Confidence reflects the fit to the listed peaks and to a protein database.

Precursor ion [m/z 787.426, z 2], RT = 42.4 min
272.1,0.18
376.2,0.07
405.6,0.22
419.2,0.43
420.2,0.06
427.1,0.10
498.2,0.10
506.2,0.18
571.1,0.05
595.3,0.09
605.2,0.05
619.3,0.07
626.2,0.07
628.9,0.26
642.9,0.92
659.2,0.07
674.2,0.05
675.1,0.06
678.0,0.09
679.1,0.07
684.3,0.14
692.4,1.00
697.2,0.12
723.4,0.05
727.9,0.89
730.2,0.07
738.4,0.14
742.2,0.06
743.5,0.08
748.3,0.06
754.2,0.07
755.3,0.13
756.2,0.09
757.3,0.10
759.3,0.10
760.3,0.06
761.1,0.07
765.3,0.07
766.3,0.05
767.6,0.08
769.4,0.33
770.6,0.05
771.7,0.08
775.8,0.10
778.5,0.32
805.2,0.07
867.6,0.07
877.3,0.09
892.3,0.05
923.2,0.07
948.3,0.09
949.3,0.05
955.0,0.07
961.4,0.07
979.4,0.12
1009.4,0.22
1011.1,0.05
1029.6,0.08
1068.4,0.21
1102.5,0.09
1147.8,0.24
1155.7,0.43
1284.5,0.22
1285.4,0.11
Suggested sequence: [TMT6plex]-EFVSISSPAHVAT
Probability: 99%
Calculated mass: 1572.8351 Da
Matched intensity: 50%
Bond coverage: 10 of 12
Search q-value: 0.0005
Protein's organism: Homo sapiens
Order not fixed by the main ion series: E1-F2, V11-A12
Assignments: 272.1 = y3-H2O, 427.1 = y4, 498.2 = y5, 506.2 = b2, 595.3 = y6, 605.2 = b3, 642.9 = b10(2+), 674.2 = b4-H2O, 692.4 = b4, 727.9 = b12(2+), 769.4 = y8, 778.5 = precursor-H2O(2+), 892.3 = b6, 961.4 = b7-H2O, 979.4 = b7, 1068.4 = y11, 1284.5 = b10, 1285.4 = b10+i

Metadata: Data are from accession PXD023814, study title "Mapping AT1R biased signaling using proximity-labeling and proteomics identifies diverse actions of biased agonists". organism=Homo sapiens. Recorded for this sample: material: cells (streptavidin-enriched proximity-labeled proteins); genotype: doxycycline-inducible AT1R-APEX overexpression; extract: biotin-streptavidin enrichment; method: TMT multiplexed labeling, Orbitrap. Digestion protease: trypsin. Fragmented by CID. Fragment m/z values are accurate only to about 0.5.